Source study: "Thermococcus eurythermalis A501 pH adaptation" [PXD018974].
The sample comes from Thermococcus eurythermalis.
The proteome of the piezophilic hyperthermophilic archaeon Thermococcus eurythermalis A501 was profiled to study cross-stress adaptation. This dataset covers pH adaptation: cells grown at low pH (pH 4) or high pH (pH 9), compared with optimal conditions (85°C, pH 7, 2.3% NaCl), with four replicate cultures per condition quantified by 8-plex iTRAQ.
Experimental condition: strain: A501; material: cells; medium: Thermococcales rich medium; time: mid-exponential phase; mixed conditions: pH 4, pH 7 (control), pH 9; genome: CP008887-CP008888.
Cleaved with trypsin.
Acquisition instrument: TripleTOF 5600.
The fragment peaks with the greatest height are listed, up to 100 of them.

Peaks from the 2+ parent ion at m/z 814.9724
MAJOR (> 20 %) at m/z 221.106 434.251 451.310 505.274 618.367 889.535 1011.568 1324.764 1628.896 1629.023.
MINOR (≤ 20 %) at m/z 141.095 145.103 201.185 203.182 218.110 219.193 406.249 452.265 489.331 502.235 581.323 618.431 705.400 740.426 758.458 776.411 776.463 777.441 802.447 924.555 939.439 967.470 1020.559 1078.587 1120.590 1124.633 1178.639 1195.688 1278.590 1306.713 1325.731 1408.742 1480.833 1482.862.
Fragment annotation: 451.310 = y(1), 740.426 = y(4), 924.555 = y(6), 1011.568 = y(7), 1124.633 = y(8), 1195.688 = y(9), 434.251 = b(1), 505.274 = b(2), 618.367 = b(3), 705.400 = b(4), 776.463 = b(5), 889.535 = b(6), 1020.559 = b(7), 1178.639 = b(9), 758.458 = b(5)-H2O, 406.249 = a(1)
Suggested sequence: [iTRAQ8plex]-EALSALMTGK[iTRAQ8plex]
Confidence: 0.99
Competing matches: none
Mods: an iTRAQ 8-plex tag on the N-terminus and an iTRAQ 8-plex tag on K10; Calculated monoisotopic mass: 1627.9429 Da; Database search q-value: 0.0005; Source protein: AMP phosphorylase (TEU_10940, A0A097QWF0); Position in protein: 336-345